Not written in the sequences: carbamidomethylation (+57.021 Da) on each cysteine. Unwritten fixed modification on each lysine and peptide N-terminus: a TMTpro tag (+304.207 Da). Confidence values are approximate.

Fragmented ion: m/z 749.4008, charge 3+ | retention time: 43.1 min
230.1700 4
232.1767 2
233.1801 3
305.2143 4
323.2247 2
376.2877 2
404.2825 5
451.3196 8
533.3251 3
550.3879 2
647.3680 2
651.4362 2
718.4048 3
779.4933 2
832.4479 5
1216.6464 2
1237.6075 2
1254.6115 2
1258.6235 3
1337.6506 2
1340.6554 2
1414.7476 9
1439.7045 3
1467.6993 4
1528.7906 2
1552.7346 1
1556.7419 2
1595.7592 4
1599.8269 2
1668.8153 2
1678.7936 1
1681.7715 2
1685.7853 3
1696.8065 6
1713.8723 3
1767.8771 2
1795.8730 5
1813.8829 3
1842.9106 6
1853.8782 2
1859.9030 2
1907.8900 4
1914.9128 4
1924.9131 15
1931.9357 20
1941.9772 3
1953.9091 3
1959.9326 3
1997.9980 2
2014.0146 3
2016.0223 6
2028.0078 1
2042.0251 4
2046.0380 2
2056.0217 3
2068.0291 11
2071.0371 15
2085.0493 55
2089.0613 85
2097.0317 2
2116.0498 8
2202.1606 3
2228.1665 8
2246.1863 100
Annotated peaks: precursor (2246.1863), y10 (1414.7476), y1 (451.3196), y14 (1842.9106), b13 (1696.8065), b1 (404.2825), b5 (832.4479), b14 (1795.8730), b11 (1467.6993), cleaved tag (305.2143), b12 (1595.7592), y13 (1713.8723), b4 (718.4048), b2 (533.3251), a11 (1439.7045), b3 (647.3680), a1 (376.2877), y3 (651.4362), y12 (1599.8269), y2 (550.3879), y11 (1528.7906), a13 (1668.8153), a14 (1767.8771), y8 (1216.6464), y4 (779.4933), b13-H2O (1678.7936)
Possible identities:
1. VENANPTANTEQTVK with a sodium ion in place of a proton (+21.982 Da) (unlocalised) (confidence 90%)

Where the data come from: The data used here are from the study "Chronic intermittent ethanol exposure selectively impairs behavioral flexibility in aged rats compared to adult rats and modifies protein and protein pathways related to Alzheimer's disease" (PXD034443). The biological source of the sample is Rattus norvegicus. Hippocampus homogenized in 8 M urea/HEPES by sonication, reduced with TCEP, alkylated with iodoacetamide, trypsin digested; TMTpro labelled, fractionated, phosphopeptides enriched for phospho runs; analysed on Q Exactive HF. Recorded for this sample: material: hippocampus; time: aged (70 weeks old at start); tmt mix: ethanol gavage and water gavage rats; fraction: 19. Proteolytic enzyme: trypsin. Recorded on Q Exactive HF.